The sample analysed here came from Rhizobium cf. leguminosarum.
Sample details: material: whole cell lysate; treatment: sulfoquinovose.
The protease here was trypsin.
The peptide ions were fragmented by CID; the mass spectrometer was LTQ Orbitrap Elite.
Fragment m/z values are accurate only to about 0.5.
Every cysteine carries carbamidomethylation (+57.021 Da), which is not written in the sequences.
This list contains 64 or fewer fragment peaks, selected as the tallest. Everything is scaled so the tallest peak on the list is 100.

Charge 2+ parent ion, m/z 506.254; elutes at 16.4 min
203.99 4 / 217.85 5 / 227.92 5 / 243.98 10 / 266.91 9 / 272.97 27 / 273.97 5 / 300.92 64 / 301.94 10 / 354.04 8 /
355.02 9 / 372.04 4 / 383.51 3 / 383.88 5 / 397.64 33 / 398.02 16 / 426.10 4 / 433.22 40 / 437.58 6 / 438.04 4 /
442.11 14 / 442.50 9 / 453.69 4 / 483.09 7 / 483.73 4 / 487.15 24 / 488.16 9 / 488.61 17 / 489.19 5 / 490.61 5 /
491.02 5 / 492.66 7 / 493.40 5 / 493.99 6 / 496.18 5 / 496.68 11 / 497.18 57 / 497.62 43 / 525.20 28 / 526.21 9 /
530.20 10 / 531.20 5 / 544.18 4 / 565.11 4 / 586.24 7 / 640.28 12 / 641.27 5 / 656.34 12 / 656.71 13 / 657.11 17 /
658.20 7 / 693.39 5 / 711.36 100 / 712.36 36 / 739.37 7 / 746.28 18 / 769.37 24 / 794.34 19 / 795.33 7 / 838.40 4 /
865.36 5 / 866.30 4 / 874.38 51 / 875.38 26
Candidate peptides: {"HYADVAHAK": 0.99}
Mods: none
Elemental formula: C45H66N14O13
Calculated mass: 1010.4934 Da
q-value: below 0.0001
Measured neutral mass: 1010.493 Da
Fragment ions: a(2) 272.97, b(2) 300.92, b(3)-H2O 354.04, y(3) 355.02, b(3) 372.04, b(7)++ 397.64, y(4) 426.10, b(8)++ 433.22, b(4) 487.15, b(4) isotope 488.16, precursor-H2O++ 497.18, y(5) 525.20, y(5) isotope 526.21, b(5) 586.24, y(6) 640.28, y(6) isotope 641.27, b(6) 657.11, b(6) isotope 658.20, y(7)-H2O 693.39, y(7) 711.36, y(7) isotope 712.36, b(7) 794.34, b(7) isotope 795.33, b(8) 865.36, y(8) 874.38, y(8) isotope 875.38